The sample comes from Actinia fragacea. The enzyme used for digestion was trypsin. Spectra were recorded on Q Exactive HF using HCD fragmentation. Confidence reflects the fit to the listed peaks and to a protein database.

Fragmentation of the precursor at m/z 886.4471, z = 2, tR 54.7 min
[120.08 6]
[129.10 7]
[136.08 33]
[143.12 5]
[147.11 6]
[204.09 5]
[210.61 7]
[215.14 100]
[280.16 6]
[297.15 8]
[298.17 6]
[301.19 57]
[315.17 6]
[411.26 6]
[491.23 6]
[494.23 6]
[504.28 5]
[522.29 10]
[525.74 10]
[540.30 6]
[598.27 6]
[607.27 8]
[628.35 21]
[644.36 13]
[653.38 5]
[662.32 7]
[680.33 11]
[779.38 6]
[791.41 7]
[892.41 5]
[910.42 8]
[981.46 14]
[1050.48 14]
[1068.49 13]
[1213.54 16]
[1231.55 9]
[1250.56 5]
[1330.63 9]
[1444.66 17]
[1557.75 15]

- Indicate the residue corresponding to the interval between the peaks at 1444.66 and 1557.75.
  Observed 113.09, residue mass 113.08, matched to leucine or isoleucine (L/I).

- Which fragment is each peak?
  y2 +PV 215.14
b4 494.23
b6 +SV 680.33
b8 +TE 910.42
b9 +A 981.46
b9²⁺ 491.23
b10 +S 1068.49
b11 +Y 1231.55
b12 +V 1330.63
b13 +N 1444.66
b14 +I 1557.75
b14²⁺ 779.38
b6-H2O 662.32
b8-H2O 892.41
b10-H2O 1050.48
b10-H2O²⁺ 525.74
b11-H2O 1213.54
b11-H2O²⁺ 607.27
int. QSV-H2O 297.15
int. QSV 315.17
imm. Y 136.08

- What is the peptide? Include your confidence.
  IDHQSVTEASYVNIPV, probability 99%

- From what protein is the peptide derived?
  Small ribosomal subunit protein uS2 (LOC116294281, A0A6P8HMW0, Actinia tenebrosa), residues 129 to 144.

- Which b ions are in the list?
  b4, b6, b8, b9, b10, b11, b12, b13 and b14.

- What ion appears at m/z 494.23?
  m/z 494.23, ion b4, the first 4 residues (IDHQ), charge 1+.

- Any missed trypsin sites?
  There are none.